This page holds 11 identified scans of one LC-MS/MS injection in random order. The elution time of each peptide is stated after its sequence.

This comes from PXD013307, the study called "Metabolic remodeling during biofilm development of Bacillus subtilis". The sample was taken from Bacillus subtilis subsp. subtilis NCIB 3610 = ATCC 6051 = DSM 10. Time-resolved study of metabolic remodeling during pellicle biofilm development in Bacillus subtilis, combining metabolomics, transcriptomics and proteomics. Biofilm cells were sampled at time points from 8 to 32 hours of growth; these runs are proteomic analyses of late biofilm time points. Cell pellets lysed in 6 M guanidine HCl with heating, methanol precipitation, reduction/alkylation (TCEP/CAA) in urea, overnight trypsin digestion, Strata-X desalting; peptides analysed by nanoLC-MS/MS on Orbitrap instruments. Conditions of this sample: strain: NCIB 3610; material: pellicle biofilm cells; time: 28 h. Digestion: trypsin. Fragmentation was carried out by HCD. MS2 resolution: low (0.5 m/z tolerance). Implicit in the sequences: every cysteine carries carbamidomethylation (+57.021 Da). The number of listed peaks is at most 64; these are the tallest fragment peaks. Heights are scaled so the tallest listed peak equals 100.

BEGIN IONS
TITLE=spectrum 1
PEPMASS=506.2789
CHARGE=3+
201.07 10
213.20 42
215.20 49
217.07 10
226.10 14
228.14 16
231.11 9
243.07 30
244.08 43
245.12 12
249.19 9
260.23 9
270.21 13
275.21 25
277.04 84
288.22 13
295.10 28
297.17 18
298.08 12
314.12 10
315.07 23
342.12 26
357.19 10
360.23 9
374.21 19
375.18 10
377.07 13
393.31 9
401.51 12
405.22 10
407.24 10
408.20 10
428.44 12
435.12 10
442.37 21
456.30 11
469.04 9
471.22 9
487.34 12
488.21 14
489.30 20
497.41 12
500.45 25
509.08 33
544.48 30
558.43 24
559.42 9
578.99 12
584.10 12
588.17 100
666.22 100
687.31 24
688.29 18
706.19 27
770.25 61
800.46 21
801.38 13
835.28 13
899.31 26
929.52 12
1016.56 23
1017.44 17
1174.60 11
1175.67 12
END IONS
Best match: GEGVSASELEALVKK
Chance of being right: 0.99
Annotated peaks: 244.08 -> b3, 275.21 -> y2, 295.10 -> b7(2+), 374.21 -> y3, 471.22 -> b10-H2O(2+), 487.34 -> y4, 509.08 -> y9(2+), 544.48 -> y10(2+), 558.43 -> y5, 559.42 -> y5 13C, 588.17 -> b7, 666.22 -> y13(2+), 687.31 -> y6, 800.46 -> y7, 801.38 -> y7 13C, 929.52 -> y8, 1016.56 -> y9, 1017.44 -> y9 13C, 1174.60 -> y11
Eluted at 41.2 min

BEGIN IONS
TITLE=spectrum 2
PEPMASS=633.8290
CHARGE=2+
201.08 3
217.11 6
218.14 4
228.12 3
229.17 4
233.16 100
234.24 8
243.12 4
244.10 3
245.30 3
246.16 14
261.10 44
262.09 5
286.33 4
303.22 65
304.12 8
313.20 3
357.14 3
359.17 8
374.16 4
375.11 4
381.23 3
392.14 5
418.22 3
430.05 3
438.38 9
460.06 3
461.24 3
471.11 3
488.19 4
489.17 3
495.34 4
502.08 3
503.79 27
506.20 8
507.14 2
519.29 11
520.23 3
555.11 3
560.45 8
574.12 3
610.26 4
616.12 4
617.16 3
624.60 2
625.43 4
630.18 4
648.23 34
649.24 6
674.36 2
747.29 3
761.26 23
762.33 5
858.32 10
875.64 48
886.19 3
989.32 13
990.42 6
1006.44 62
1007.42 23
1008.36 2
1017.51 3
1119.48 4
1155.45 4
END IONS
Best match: FIMNIETDKR
Chance of being right: 0.99
Annotated peaks: 233.16 -> a2, 243.12 -> b2-H2O, 261.10 -> b2, 303.22 -> y2, 374.16 -> b3-H2O, 392.14 -> b3, 418.22 -> y3, 438.38 -> y7(2+), 488.19 -> b4-H2O, 503.79 -> y8(2+), 506.20 -> b4, 507.14 -> b4 13C, 519.29 -> y4, 520.23 -> y4 13C, 560.45 -> y9(2+), 630.18 -> y5-H2O, 648.23 -> y5, 649.24 -> y5 13C, 761.26 -> y6, 762.33 -> y6 13C, 858.32 -> y7-NH3, 875.64 -> y7, 989.32 -> y8-NH3, 990.42 -> y8-NH3 13C, 1006.44 -> y8, 1007.42 -> y8 13C, 1119.48 -> y9
Eluted at 33.1 min

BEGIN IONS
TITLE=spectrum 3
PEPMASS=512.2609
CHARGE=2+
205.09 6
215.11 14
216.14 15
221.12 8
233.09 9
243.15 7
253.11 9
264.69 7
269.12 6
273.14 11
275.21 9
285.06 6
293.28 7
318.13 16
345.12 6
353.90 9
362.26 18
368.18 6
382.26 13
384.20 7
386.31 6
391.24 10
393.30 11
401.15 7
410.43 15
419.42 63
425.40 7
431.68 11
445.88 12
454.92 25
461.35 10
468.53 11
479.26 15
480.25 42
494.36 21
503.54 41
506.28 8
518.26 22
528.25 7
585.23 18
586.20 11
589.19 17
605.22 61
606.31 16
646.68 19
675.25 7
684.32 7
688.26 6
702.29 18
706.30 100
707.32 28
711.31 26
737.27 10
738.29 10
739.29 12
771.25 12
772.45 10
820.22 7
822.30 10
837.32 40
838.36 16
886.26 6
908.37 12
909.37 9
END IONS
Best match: DAMTSGVSKK
Chance of being right: 0.99
Annotated peaks: 275.21 -> y2, 318.13 -> b3, 353.90 -> y7(2+), 362.26 -> y3, 391.24 -> a4, 401.15 -> b4-H2O, 419.42 -> y8(2+), 454.92 -> y9(2+), 461.35 -> y4, 503.54 -> precursor-H2O(2+), 506.28 -> b5, 518.26 -> y5, 605.22 -> y6, 606.31 -> y6 13C, 688.26 -> y7-H2O, 706.30 -> y7, 707.32 -> y7 13C, 820.22 -> y8-NH3, 837.32 -> y8, 838.36 -> y8 13C, 908.37 -> y9, 909.37 -> y9 13C
Eluted at 16.6 min

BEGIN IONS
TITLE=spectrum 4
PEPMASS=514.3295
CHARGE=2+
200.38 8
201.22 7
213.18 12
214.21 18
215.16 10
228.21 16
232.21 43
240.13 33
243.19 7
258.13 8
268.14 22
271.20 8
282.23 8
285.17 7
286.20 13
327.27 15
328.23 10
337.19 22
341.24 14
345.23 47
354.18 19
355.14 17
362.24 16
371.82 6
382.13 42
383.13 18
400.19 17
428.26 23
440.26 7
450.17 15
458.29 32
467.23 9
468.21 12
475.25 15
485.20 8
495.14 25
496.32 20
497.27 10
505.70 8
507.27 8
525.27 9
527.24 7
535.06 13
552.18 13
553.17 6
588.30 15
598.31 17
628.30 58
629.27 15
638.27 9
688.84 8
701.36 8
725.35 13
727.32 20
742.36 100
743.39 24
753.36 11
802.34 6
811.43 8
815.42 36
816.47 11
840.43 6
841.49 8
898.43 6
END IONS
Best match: LVNLIISQK
Chance of being right: 0.99
Annotated peaks: 213.18 -> b2, 258.13 -> y2-NH3, 327.27 -> b3, 362.24 -> y3, 440.26 -> b4, 475.25 -> y4, 588.30 -> y5, 701.36 -> y6, 753.36 -> b7, 815.42 -> y7, 816.47 -> y7 13C
Eluted at 39.8 min

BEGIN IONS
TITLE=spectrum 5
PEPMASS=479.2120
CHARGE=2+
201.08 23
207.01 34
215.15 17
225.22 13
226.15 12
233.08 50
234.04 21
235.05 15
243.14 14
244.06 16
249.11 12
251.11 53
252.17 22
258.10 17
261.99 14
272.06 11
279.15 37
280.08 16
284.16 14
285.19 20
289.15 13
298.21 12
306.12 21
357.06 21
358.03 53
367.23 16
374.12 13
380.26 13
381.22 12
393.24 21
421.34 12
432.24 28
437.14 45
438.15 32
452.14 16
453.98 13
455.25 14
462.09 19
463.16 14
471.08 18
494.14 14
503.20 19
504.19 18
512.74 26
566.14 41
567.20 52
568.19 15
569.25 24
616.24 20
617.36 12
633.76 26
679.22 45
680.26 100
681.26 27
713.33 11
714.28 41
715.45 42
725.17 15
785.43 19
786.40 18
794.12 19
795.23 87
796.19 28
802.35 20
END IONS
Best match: YDLEMMR
Chance of being right: 0.99
Annotated peaks: 251.11 -> a2, 279.15 -> b2, 306.12 -> y2, 374.12 -> b3-H2O, 437.14 -> y3, 503.20 -> b4-H2O, 566.14 -> y4, 679.22 -> y5, 794.12 -> y6
Eluted at 35.0 min

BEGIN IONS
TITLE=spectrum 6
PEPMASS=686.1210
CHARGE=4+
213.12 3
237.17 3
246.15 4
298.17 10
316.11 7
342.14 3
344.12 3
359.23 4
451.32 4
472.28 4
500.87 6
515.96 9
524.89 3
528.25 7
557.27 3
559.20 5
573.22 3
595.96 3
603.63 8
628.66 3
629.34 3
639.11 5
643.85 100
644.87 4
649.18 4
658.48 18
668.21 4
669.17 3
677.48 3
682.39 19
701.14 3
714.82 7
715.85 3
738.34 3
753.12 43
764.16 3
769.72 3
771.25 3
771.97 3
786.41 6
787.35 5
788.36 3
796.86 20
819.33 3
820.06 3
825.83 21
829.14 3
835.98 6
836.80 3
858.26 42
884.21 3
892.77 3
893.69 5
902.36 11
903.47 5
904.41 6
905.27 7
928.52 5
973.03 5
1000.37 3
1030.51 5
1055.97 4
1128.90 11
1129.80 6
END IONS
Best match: AVPSMPDVHHVSLDLLKDEVAELVK
Chance of being right: 0.99
Annotated peaks: 246.15 -> y2, 359.23 -> y3, 515.96 -> y9(2+), 559.20 -> y5, 658.48 -> y6, 682.39 -> y18(3+), 753.12 -> y20(3+), 786.41 -> y14(2+), 796.86 -> y21(3+), 825.83 -> y22(3+), 835.98 -> y15(2+), 858.26 -> y23(3+), 902.36 -> y8, 903.47 -> y8 13C, 904.41 -> y16(2+), 973.03 -> y17(2+), 1030.51 -> y9, 1128.90 -> y20(2+)
Eluted at 58.2 min

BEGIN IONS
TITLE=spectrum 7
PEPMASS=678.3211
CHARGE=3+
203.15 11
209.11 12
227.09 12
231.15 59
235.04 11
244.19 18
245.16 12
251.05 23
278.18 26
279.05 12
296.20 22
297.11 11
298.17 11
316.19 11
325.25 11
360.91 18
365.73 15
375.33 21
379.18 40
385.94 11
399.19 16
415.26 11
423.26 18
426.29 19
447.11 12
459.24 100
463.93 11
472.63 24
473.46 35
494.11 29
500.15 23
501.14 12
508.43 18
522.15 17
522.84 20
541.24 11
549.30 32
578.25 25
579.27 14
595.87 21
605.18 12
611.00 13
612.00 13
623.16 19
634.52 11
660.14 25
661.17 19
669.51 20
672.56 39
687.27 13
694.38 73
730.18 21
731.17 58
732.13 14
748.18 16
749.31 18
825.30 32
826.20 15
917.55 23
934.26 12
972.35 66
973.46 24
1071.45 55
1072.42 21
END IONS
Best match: QADEGKHPVVFMAEDTMK
Chance of being right: 0.99
Annotated peaks: 278.18 -> y2, 379.18 -> y3, 494.11 -> y4, 595.87 -> b11-H2O(2+), 605.18 -> y5-H2O or b11(2+), 623.16 -> y5, 634.52 -> y11(2+), 672.56 -> precursor-H2O(3+), 694.38 -> y6, 749.31 -> b7-NH3, 825.30 -> y7, 826.20 -> y7 13C, 917.55 -> y16(2+), 972.35 -> y8, 973.46 -> y8 13C, 1071.45 -> y9, 1072.42 -> y9 13C
Eluted at 32.2 min

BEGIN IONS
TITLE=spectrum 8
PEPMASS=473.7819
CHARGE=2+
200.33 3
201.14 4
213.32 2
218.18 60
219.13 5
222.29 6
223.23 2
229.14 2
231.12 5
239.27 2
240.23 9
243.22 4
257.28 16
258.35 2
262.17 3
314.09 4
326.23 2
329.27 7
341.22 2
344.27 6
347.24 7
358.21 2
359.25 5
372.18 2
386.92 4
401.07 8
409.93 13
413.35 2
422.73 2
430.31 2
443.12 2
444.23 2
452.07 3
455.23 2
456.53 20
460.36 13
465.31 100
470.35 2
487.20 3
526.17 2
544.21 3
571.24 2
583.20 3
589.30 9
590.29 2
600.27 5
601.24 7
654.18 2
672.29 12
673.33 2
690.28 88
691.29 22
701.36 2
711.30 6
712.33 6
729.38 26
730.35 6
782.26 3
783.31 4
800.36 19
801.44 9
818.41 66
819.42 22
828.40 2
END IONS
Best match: KKTELEAK
Chance of being right: 0.99
Annotated peaks: 201.14 -> y2-NH3, 218.18 -> y2, 239.27 -> b2-H2O, 240.23 -> b2-NH3, 257.28 -> b2, 341.22 -> b3-NH3, 347.24 -> y3, 358.21 -> b3, 409.93 -> y7(2+), 460.36 -> y4, 487.20 -> b4, 589.30 -> y5, 590.29 -> y5 13C, 600.27 -> b5, 672.29 -> y6-H2O, 690.28 -> y6, 691.29 -> y6 13C, 711.30 -> b6-H2O, 712.33 -> b6-NH3, 729.38 -> b6, 730.35 -> b6 13C, 783.31 -> b7-NH3, 800.36 -> b7, 801.44 -> b7 13C, 818.41 -> y7, 819.42 -> y7 13C
Eluted at 15.2 min

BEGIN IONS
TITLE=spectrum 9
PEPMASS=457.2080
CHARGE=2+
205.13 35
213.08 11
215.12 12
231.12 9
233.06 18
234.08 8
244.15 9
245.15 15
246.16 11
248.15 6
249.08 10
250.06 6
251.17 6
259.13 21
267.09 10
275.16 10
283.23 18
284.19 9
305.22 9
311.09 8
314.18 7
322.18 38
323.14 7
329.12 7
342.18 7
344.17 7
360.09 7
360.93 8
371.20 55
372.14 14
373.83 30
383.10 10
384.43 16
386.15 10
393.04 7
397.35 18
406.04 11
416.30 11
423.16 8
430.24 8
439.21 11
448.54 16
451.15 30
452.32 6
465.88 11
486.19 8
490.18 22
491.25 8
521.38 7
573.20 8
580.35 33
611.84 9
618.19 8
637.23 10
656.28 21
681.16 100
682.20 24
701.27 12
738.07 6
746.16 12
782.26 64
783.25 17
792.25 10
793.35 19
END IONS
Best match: MTTEEFR
Chance of being right: 0.99
Annotated peaks: 205.13 -> a2, 215.12 -> b2-H2O, 233.06 -> b2, 322.18 -> y2, 451.15 -> y3, 452.32 -> y3 13C, 580.35 -> y4, 681.16 -> y5, 682.20 -> y5 13C, 782.26 -> y6, 783.25 -> y6 13C
Eluted at 22.9 min

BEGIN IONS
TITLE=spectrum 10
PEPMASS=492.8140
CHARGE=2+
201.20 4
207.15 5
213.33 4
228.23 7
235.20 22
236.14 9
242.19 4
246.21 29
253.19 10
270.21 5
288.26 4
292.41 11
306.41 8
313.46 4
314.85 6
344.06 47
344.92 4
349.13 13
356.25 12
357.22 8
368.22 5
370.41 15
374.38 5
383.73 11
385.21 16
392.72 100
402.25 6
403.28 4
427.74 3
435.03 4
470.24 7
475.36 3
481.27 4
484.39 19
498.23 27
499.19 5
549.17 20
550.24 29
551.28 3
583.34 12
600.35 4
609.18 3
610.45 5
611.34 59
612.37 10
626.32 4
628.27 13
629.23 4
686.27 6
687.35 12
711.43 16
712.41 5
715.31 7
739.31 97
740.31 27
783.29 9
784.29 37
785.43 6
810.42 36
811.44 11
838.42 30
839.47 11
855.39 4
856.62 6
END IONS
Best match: LRDILQVK
Chance of being right: 0.99
Annotated peaks: 242.19 -> a2, 246.21 -> y2, 253.19 -> b2-NH3, 270.21 -> b2, 356.25 -> y3-H2O, 368.22 -> b3-NH3, 370.41 -> b6(2+), 385.21 -> b3, 481.27 -> b4-NH3, 498.23 -> b4, 499.19 -> b4 13C, 583.34 -> y5-NH3 or a5, 600.35 -> y5, 611.34 -> b5, 612.37 -> b5 13C, 711.43 -> a6, 715.31 -> y6, 739.31 -> b6, 740.31 -> b6 13C, 838.42 -> b7, 839.47 -> b7 13C
Eluted at 30.9 min

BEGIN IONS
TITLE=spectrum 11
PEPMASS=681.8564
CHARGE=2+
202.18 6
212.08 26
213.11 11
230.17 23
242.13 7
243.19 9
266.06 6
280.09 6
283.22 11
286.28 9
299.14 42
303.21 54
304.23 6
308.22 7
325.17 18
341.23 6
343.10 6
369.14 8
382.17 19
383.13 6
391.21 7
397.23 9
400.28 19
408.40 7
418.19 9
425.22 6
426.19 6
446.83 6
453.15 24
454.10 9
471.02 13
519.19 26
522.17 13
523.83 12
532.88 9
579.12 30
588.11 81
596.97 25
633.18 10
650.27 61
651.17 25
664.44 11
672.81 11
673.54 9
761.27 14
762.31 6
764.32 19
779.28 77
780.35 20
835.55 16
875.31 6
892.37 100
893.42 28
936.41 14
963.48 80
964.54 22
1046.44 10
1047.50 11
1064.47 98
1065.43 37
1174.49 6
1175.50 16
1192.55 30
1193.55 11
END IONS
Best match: GIQTALEMTDRK
Chance of being right: 0.99
Annotated peaks: 299.14 -> b3, 303.21 -> y2, 382.17 -> b4-H2O, 400.28 -> b4, 418.19 -> y3, 446.83 -> y7(2+), 453.15 -> b5-H2O, 519.19 -> y4, 523.83 -> y9-H2O(2+), 532.88 -> y9(2+), 596.97 -> y10(2+), 633.18 -> y5-NH3, 650.27 -> y5, 651.17 -> y5 13C, 672.81 -> precursor-H2O(2+), 761.27 -> y6-H2O, 779.28 -> y6, 780.35 -> y6 13C, 875.31 -> y7-NH3, 892.37 -> y7, 893.42 -> y7 13C, 963.48 -> y8, 964.54 -> y8 13C, 1046.44 -> y9-H2O, 1047.50 -> y9-NH3, 1064.47 -> y9, 1065.43 -> y9 13C, 1174.49 -> y10-H2O, 1175.50 -> y10-NH3, 1192.55 -> y10, 1193.55 -> y10 13C
Eluted at 30.9 min